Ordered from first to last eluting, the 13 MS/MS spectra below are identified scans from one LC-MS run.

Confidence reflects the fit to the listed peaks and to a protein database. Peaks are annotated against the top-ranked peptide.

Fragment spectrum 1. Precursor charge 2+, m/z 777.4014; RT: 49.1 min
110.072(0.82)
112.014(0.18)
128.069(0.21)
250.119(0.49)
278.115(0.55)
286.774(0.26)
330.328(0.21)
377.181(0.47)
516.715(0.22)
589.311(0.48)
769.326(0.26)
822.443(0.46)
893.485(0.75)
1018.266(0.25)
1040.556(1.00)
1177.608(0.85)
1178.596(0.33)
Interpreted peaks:
- 110.072: immonium H
- 250.119: a2
- 278.115: b2
- 377.181: b3
- 589.311: y10^2
- 822.443: y7
- 893.485: y8
- 1040.556: y9
- 1177.608: y10
Interpretation: NYVHFAATQVQNR(+6.02)
Conf.: 0.90
Alternatives: nothing close

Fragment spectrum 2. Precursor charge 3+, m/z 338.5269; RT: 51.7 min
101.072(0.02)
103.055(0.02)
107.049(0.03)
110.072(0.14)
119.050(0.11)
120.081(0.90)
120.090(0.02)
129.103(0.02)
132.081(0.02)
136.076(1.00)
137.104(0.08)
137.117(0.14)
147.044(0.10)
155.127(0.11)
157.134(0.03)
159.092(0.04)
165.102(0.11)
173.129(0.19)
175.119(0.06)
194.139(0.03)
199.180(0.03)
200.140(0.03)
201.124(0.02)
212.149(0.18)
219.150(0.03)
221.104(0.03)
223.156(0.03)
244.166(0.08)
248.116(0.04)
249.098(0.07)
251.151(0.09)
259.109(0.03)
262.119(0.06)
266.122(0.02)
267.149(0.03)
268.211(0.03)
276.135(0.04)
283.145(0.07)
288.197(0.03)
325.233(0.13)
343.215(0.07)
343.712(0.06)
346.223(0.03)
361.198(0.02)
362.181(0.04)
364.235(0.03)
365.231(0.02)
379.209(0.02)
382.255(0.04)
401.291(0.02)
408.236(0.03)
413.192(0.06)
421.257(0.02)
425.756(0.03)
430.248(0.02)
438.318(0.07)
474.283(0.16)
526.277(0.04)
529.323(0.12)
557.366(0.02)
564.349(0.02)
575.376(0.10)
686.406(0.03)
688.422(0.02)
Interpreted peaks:
- 101.072: immonium Q
- 110.072: immonium H
- 120.081: immonium F
- 136.076: immonium Y
- 137.117: y1-H2O
- 155.127: y1
- 194.139: y2-H2O
- 212.149: y2
- 223.156: int HL-CO
- 251.151: int HL
- 276.135: int FQ
- 283.145: a2
- 325.233: y3
- 343.712: y6-NH3^2
- 364.235: int HLL
- 379.209: int QHL
- 413.192: int FQH
- 421.257: int HLLG
- 425.756: y7^2
- 438.318: y4
- 526.277: int FQHL
- 575.376: y5
- 686.406: y6-NH3
Interpretation: YFQHLLGK(+8.01)
Conf.: 0.99
Alternatives: nothing close

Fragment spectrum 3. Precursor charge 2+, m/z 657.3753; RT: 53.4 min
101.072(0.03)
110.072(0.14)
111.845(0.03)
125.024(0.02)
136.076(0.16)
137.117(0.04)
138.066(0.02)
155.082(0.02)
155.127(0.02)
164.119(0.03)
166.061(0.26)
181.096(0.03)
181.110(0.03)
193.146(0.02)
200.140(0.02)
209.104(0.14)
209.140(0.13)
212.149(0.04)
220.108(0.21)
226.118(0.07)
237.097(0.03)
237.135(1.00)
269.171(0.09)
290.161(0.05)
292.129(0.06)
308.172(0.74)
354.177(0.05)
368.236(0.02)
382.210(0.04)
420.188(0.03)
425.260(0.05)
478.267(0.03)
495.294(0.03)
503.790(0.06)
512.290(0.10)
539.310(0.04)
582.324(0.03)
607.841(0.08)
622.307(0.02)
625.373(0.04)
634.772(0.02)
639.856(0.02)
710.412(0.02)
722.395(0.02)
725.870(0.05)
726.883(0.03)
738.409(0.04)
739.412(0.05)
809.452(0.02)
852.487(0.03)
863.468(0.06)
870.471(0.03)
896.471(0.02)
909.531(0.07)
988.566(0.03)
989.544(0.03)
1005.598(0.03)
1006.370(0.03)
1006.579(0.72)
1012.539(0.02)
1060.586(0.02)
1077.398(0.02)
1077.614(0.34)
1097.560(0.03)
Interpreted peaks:
- 110.072: immonium H
- 137.117: y1-H2O
- 155.082: int PG
- 155.127: y1
- 181.110: int HA-CO
- 209.104: int HA
- 209.140: a2
- 212.149: y2
- 226.118: int APG
- 237.135: b2
- 269.171: y3
- 290.161: b3-H2O
- 308.172: b3
- 368.236: y4
- 382.210: int PGLN
- 425.260: y5
- 495.294: int PGLNL
- 503.790: y11^2
- 512.290: y6
- 539.310: y12^2
- 582.324: int PGLNLS
- 607.841: y13^2
- 625.373: y7
- 722.395: y8-NH3
- 739.412: y8
- 909.531: y10
- 988.566: y11-H2O
- 989.544: y11-NH3
- 1006.579: y11
- 1060.586: y12-NH3
- 1077.614: y12
Interpretation: VHAPGLNLSGVGGK(+8.01)
Conf.: 0.99
Alternatives: nothing close

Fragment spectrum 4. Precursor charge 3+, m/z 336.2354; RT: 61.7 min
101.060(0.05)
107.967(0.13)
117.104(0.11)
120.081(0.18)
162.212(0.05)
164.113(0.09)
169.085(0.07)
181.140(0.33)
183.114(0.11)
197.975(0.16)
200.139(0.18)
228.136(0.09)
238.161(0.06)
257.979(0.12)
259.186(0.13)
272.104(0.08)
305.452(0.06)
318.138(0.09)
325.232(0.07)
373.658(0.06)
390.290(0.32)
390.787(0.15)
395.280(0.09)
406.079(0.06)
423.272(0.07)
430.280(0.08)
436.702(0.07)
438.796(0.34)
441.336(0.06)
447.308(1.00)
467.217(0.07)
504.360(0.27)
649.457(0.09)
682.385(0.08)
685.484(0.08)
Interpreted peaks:
- 164.113: y1-NH3
- 181.140: y1
- 200.139: a2
- 228.136: b2
- 325.232: y5-NH3^2
- 390.290: y6^2
- 438.796: y7-NH3^2
- 447.308: y7^2
- 504.360: y4
- 649.457: y5-NH3
Interpretation: LNIR(+6.02)PLLR(+6.02)
Conf.: 0.95
Alternatives: nothing close

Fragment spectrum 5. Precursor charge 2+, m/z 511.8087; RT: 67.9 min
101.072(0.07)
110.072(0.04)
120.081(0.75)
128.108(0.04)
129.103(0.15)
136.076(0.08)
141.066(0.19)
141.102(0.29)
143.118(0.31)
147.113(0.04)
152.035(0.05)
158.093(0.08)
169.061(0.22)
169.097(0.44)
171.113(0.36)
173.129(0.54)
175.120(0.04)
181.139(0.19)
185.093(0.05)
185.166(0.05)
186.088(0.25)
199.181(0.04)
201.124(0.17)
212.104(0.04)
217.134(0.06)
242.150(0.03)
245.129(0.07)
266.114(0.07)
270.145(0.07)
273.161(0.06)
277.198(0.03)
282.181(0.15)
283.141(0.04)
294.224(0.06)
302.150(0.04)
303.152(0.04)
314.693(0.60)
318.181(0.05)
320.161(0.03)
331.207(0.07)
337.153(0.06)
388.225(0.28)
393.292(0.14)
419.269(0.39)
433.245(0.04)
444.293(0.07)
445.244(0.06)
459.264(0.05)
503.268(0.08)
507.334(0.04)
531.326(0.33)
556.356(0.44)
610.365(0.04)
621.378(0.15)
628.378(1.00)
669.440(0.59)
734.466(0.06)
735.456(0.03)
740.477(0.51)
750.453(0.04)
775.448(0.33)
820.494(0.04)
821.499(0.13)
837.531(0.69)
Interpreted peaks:
- 136.076: immonium Y
- 158.093: a2
- 169.061: b2-NH3
- 181.139: y1
- 186.088: b2
- 266.114: b3-NH3
- 277.198: y2-NH3
- 282.181: int PAL
- 283.141: b3
- 294.224: y2
- 337.153: b4-NH3
- 393.292: y3
- 419.269: y7^2
- 445.244: int PALY
- 556.356: y4
- 669.440: y5
- 740.477: y6
- 837.531: y7
Interpretation: ANPALYVLR(+6.02)
Conf.: 0.99
Alternatives: nothing close

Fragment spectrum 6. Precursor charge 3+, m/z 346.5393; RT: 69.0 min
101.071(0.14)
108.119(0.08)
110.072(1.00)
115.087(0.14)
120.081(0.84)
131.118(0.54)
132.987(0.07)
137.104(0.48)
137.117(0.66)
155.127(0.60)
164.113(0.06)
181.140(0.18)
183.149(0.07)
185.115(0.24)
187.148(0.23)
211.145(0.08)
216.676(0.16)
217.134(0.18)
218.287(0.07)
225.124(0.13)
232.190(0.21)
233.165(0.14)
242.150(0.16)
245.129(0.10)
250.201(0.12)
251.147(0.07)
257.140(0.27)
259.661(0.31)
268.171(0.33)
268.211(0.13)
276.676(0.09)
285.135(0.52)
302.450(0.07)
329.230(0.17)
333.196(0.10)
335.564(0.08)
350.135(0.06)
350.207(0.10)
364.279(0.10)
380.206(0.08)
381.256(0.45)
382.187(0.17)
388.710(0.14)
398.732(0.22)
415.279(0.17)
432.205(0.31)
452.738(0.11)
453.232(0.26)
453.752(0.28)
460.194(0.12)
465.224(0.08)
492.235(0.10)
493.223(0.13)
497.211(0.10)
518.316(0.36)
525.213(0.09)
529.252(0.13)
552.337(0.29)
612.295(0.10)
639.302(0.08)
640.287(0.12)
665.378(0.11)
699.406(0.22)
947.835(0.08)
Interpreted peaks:
- 101.071: immonium Q
- 110.072: immonium H
- 120.081: immonium F
- 137.117: y1-H2O
- 155.127: y1
- 225.124: b2-NH3
- 242.150: b2
- 250.201: y2-H2O
- 268.211: y2
- 276.676: y4^2
- 350.207: y5^2
- 382.187: int PFH
- 398.732: y6^2
- 415.279: y3
- 432.205: int FHF
- 529.252: int PFHF
- 552.337: y4
- 699.406: y5
Interpretation: IQPFHFIK(+8.01)
Conf.: 0.99
Alternatives: nothing close

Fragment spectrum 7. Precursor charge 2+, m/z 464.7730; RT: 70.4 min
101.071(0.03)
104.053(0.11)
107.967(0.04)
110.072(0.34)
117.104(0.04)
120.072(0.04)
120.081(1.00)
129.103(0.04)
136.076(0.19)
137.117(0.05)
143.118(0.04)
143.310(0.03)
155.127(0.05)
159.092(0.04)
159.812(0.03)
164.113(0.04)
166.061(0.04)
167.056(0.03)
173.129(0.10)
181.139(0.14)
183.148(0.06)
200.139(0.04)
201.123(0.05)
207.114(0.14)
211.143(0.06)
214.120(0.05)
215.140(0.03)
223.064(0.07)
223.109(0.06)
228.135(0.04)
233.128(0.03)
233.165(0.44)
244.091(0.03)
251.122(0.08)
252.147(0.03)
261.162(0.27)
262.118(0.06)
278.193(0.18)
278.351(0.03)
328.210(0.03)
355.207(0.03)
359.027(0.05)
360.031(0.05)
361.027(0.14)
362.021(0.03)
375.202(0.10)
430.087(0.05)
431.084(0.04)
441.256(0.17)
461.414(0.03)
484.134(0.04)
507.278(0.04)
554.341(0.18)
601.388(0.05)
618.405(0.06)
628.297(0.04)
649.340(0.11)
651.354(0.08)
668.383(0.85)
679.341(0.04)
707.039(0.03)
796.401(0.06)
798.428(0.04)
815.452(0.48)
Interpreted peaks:
- 120.081: immonium F
- 136.076: immonium Y
- 164.113: y1-NH3
- 181.139: y1
- 200.139: int NL-CO
- 228.135: int NL
- 233.165: a2
- 261.162: b2
- 262.118: int FN
- 278.193: y2
- 375.202: b3
- 441.256: y3
- 554.341: y4
- 651.354: b5
- 668.383: y5
- 798.428: y6-NH3
- 815.452: y6
Interpretation: IFNLYPR(+6.02)
Conf.: 0.99
Alternatives: nothing close

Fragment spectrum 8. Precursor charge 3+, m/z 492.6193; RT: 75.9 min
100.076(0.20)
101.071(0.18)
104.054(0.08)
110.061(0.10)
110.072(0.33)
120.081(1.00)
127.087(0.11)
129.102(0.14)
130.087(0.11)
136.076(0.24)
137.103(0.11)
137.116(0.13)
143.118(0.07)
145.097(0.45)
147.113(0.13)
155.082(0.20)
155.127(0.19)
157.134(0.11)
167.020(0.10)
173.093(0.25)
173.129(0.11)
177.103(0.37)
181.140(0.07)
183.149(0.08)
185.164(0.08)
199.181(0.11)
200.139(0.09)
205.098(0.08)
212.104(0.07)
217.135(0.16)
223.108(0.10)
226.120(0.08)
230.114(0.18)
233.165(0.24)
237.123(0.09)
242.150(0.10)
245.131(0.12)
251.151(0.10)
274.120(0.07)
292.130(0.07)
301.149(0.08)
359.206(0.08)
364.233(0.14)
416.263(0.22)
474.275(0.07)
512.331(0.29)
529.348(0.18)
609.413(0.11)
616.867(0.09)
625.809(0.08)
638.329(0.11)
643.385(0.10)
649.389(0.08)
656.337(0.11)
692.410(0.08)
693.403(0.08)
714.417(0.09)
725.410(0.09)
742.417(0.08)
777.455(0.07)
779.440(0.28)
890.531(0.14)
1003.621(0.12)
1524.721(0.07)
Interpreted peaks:
- 101.071: immonium Q
- 110.072: immonium H
- 120.081: immonium F
- 137.116: y1-H2O
- 145.097: a2
- 155.082: b2-H2O
- 155.127: y1
- 173.093: b2
- 226.120: b3-H2O
- 301.149: int ATQ
- 512.331: y4
- 616.867: y10^2
- 643.385: y11-H2O^2
- 649.389: y5
- 777.455: y6
- 890.531: y7
- 1003.621: y8
Interpretation: ATATQLLQHPFIK(+8.01)
Conf.: 0.99
Alternatives: nothing close

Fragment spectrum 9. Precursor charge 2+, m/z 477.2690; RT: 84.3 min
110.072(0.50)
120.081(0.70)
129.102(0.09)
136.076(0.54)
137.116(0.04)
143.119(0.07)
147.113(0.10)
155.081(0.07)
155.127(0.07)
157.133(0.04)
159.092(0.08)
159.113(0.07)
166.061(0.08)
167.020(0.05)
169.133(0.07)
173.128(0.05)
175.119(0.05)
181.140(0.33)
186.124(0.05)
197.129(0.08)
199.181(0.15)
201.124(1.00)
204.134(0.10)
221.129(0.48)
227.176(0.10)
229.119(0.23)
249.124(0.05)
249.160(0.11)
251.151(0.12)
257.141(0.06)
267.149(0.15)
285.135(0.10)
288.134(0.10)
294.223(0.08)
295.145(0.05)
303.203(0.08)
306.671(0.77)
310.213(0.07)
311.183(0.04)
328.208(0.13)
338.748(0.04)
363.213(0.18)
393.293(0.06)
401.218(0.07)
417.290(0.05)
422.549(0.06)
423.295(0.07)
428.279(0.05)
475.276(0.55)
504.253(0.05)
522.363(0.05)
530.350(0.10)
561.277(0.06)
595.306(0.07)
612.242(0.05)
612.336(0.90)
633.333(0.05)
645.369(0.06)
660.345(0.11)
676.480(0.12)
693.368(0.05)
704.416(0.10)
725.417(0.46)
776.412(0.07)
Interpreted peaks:
- 110.072: immonium H
- 120.081: immonium F
- 181.140: y1
- 199.181: int II-CO
- 201.124: a2
- 227.176: int II
- 229.119: b2
- 251.151: int IH
- 257.141: int HF-CO
- 267.149: int FF-CO
- 285.135: int HF
- 295.145: int FF
- 306.671: y4^2
- 311.183: y2-NH3
- 328.208: y2
- 363.213: y5^2
- 475.276: y3
- 595.306: y4-NH3
- 612.336: y4
- 725.417: y5
Interpretation: DIIHFFR(+6.02)
Conf.: 0.99
Alternatives: nothing close

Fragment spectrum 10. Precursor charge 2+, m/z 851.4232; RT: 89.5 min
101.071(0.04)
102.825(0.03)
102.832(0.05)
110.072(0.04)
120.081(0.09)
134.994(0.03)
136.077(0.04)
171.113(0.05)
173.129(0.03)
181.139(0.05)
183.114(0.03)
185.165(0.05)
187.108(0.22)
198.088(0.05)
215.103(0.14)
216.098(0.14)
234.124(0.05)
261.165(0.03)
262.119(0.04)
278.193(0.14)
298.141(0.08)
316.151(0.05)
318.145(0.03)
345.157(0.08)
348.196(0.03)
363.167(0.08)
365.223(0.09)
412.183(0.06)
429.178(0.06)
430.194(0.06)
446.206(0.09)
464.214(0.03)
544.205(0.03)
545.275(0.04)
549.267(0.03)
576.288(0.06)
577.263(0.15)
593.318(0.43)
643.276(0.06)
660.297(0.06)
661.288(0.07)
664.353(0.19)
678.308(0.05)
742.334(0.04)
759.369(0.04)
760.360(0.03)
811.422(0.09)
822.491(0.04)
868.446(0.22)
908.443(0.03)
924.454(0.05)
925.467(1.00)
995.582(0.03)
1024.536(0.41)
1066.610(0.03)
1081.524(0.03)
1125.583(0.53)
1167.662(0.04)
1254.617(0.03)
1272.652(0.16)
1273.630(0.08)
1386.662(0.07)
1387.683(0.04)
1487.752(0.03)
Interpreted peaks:
- 120.081: immonium F
- 181.139: y1
- 187.108: a2
- 198.088: int TN-H2O
- 215.103: b2
- 216.098: int TN
- 234.124: int NF-CO
- 261.165: y2-NH3
- 262.119: int NF
- 278.193: y2
- 298.141: b3-H2O
- 316.151: b3
- 345.157: int TNF-H2O
- 348.196: y3-NH3
- 363.167: int TNF
- 365.223: y3
- 412.183: b4-H2O
- 430.194: b4
- 464.214: int TNFT
- 549.267: a5
- 576.288: y5-NH3
- 577.263: b5
- 593.318: y5
- 660.297: b6-H2O
- 661.288: b6-NH3
- 664.353: y6
- 678.308: b6
- 759.369: b7-H2O
- 760.360: b7-NH3
- 811.422: y7
- 868.446: y8
- 908.443: y9-NH3
- 925.467: y9
- 1024.536: y10
- 1125.583: y11
- 1272.652: y12
- 1487.752: y14
Interpretation: DVTNFTVGGFAPMSPR(+6.02)
Conf.: 0.99
Alternatives: nothing close

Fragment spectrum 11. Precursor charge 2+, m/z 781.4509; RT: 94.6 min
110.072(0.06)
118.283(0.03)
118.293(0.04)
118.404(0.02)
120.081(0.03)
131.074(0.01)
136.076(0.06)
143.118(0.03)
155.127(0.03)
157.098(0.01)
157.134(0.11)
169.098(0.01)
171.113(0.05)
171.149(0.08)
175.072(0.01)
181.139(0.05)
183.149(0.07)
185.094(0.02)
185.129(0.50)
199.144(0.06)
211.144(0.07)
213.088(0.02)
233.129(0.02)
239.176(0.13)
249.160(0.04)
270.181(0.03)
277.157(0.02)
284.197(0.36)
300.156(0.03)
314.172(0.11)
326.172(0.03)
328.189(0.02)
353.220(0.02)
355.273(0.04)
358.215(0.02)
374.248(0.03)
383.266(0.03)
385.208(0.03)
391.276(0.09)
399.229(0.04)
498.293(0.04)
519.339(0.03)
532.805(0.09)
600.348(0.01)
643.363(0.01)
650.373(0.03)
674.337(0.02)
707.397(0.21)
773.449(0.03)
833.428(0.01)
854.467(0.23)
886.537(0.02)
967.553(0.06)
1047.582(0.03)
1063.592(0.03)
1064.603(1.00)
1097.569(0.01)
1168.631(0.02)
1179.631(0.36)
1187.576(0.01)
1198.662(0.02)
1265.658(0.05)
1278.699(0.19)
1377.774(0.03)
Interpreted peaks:
- 120.081: immonium F
- 143.118: int AV-CO
- 157.134: a2
- 171.113: int AV
- 171.149: int VV-CO
- 181.139: y1
- 183.149: int PL-CO
- 185.094: int DP-CO
- 185.129: b2
- 199.144: int VV
- 211.144: int PL
- 213.088: int DP
- 270.181: int AVV
- 284.197: b3
- 314.172: int VVD
- 326.172: int DPL
- 355.273: a4
- 358.215: int PLF
- 374.248: y3-NH3
- 383.266: b4
- 385.208: int AVVD
- 391.276: y3
- 498.293: b5
- 519.339: y4
- 532.805: y9^2
- 650.373: y5
- 674.337: int PLFGMQ
- 707.397: y6
- 854.467: y7
- 967.553: y8
- 1047.582: y9-NH3
- 1064.603: y9
- 1179.631: y10
- 1278.699: y11
- 1377.774: y12
Interpretation: LAVVDPLFGMQPIR(+6.02)
Conf.: 0.99
Alternatives: nothing close

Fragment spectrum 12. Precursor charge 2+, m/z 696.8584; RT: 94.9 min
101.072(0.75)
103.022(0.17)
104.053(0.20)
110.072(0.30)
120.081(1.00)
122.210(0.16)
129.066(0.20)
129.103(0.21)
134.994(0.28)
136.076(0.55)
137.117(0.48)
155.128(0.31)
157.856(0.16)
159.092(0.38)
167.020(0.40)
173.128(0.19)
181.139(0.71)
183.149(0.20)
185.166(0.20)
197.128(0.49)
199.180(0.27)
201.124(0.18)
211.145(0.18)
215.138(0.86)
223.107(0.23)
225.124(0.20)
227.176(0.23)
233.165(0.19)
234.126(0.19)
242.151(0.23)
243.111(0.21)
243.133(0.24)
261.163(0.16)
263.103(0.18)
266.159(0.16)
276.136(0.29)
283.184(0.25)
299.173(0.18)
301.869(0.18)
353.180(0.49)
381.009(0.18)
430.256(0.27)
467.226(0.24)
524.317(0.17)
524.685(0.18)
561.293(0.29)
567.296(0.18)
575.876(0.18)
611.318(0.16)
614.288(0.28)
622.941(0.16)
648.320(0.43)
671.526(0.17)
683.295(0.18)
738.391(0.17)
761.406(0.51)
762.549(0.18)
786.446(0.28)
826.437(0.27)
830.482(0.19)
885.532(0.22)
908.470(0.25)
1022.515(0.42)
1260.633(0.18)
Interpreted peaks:
- 101.072: immonium Q
- 104.053: immonium M
- 120.081: immonium F
- 137.117: y1-H2O
- 155.128: y1
- 215.138: a2
- 225.124: b2-H2O
- 243.133: b2
- 266.159: y2-NH3
- 283.184: y2
- 353.180: b3-H2O
- 430.256: y3
- 467.226: b4-H2O
- 561.293: y4
- 614.288: b5-H2O
- 648.320: y5
- 761.406: y6
- 908.470: y7
- 1022.515: y8
Interpretation: ELQNFLSMFQK(+8.01)
Conf.: 0.99
Alternatives: nothing close

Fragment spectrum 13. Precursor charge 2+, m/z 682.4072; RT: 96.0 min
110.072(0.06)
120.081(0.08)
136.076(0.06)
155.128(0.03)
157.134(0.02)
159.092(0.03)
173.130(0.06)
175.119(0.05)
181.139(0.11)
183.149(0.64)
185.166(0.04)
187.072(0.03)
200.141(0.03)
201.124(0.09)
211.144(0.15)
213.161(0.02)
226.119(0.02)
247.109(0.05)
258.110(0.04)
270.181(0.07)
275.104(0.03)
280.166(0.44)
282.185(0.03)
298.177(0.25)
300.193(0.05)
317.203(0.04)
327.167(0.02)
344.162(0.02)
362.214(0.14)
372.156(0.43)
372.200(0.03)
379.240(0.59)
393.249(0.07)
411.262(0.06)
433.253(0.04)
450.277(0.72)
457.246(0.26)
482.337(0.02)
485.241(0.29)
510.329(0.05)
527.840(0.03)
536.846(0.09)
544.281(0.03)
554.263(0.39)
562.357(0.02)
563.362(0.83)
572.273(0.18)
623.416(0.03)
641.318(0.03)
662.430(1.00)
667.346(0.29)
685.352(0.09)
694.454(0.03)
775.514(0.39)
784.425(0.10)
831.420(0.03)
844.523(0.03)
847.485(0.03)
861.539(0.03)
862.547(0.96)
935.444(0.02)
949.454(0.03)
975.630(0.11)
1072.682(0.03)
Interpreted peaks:
- 136.076: immonium Y
- 173.130: int IS-CO
- 181.139: y1
- 183.149: int PI-CO
- 185.166: int LV-CO
- 201.124: int IS
- 211.144: int PI
- 213.161: int LV
- 275.104: b2-NH3
- 280.166: int PIS-H2O
- 282.185: y2
- 298.177: int PIS
- 300.193: int SLV
- 362.214: y3-NH3
- 372.156: b3-NH3
- 379.240: y3
- 411.262: int PISL
- 433.253: y4-NH3
- 450.277: y4
- 485.241: b4-NH3
- 510.329: int PISLV
- 527.840: y10-H2O^2
- 536.846: y10^2
- 563.362: y5
- 572.273: b5-NH3
- 623.416: int PISLVL
- 662.430: y6
- 685.352: b6-NH3
- 775.514: y7
- 784.425: b7-NH3
- 862.547: y8
- 975.630: y9
- 1072.682: y10
Interpretation: QYPISLVLAPTR(+6.02)
Conf.: 0.99
Alternatives: nothing close

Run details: organism=Homo sapiens. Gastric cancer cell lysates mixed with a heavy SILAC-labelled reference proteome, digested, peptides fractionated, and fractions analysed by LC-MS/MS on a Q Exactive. Experimental condition: strain: SNU-1; material: cells; health: stomach cancer; fraction: fraction 7. The proteins had been digested by trypsin. The instrument was Q Exactive, and the fragmentation method was HCD.